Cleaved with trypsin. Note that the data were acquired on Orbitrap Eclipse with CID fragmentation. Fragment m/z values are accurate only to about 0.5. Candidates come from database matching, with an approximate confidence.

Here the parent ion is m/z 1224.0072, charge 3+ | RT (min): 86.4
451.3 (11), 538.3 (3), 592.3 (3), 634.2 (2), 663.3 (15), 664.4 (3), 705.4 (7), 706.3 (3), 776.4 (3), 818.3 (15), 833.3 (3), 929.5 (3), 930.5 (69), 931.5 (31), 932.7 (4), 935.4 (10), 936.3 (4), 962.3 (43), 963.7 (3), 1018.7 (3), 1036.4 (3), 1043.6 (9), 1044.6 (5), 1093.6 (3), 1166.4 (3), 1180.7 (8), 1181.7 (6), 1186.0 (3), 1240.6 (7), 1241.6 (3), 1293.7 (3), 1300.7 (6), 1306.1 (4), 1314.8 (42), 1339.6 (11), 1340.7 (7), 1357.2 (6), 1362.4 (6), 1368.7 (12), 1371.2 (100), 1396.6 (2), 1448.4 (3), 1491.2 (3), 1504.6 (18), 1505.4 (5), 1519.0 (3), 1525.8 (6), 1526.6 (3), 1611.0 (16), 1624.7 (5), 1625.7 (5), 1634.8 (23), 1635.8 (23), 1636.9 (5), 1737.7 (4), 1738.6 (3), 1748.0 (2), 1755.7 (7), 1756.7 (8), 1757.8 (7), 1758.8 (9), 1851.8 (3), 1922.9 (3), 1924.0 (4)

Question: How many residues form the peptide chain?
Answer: It has 29 residues.

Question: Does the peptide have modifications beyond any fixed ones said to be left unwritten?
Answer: Yes, it carries a TMTpro tag on the N-terminus and a TMTpro tag on K29.

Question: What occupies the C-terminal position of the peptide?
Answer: Lysine (K).

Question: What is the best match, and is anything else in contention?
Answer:
1. (tmtpro)-ESLGEDTGFVGEVLNAIPMLLHIPGLPDK(tmtpro) (almost certain)

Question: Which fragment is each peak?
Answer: b23^2 = 1371.2; y6 = 930.5; b16^2 = 962.3; y6 13C = 931.5; y12 13C = 1635.8; y12 = 1634.8; b26^2 = 1504.6; y3 = 663.3; y12^2 = 818.3; y23^2 or a11 = 1368.7; b10 = 1339.6; y1 = 451.3; b6 = 935.4; y7 = 1043.6; y8 = 1180.7; b10 13C = 1340.7; b9 = 1240.6; y8 13C = 1181.7; b12 = 1525.8; b13 13C = 1625.7; y7 13C = 1044.6; b13 = 1624.7; b16 13C = 1924.0; b6 13C = 936.3; b16 = 1922.9; b7 = 1036.4; b12 13C = 1526.6; y9 = 1293.7; y3 13C = 664.4; b17^2 = 1018.7; b9 13C = 1241.6; y26^2 = 1519.0; y4 = 776.4; b8 = 1093.6; b15 = 1851.8; b3 = 634.2; y13 = 1748.0; b11 = 1396.6

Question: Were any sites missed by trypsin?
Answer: Zero missed sites.

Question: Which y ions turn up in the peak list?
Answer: y1, y3, y4, y6, y7, y8, y9, y12, y13 and y26.